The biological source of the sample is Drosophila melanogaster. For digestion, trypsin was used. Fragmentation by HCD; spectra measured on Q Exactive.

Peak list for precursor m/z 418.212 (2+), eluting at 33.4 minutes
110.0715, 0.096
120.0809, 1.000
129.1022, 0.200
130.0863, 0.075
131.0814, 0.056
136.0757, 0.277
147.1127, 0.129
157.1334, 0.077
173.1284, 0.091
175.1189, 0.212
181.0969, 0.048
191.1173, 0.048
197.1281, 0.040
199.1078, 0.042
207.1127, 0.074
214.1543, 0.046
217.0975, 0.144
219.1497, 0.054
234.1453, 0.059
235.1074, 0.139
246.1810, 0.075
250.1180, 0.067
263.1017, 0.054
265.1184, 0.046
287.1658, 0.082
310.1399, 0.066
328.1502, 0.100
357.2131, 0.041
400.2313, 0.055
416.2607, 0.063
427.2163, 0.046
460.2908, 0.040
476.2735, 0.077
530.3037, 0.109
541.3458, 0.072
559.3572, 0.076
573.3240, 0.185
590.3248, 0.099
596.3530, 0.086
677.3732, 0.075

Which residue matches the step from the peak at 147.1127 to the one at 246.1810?
The two peaks differ by 99.0683; this matches valine (V), residue mass 99.0684.

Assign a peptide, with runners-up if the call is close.
FDPTEVK [highly likely]

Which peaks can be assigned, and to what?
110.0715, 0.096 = ?
120.0809, 1.000 = F immonium
129.1022, 0.200 = y1-H2O
130.0863, 0.075 = y1-NH3
131.0814, 0.056 = ?
136.0757, 0.277 = ?
147.1127, 0.129 = y1
157.1334, 0.077 = ?
173.1284, 0.091 = ?
175.1189, 0.212 = ?
181.0969, 0.048 = int(PT-H2O)
191.1173, 0.048 = ?
197.1281, 0.040 = ?
199.1078, 0.042 = int(PT)
207.1127, 0.074 = ?
214.1543, 0.046 = ?
217.0975, 0.144 = ?
219.1497, 0.054 = ?
234.1453, 0.059 = ?
235.1074, 0.139 = a2
246.1810, 0.075 = y2
250.1180, 0.067 = ?
263.1017, 0.054 = b2
265.1184, 0.046 = ?
287.1658, 0.082 = y5 2+
310.1399, 0.066 = int(PTE-H2O)
328.1502, 0.100 = int(PTE)
357.2131, 0.041 = y3-H2O
400.2313, 0.055 = ?
416.2607, 0.063 = ?
427.2163, 0.046 = int(PTEV)
460.2908, 0.040 = ?
476.2735, 0.077 = y4
530.3037, 0.109 = ?
541.3458, 0.072 = ?
559.3572, 0.076 = ?
573.3240, 0.185 = y5
590.3248, 0.099 = ?
596.3530, 0.086 = ?
677.3732, 0.075 = ?

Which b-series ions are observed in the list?
b2.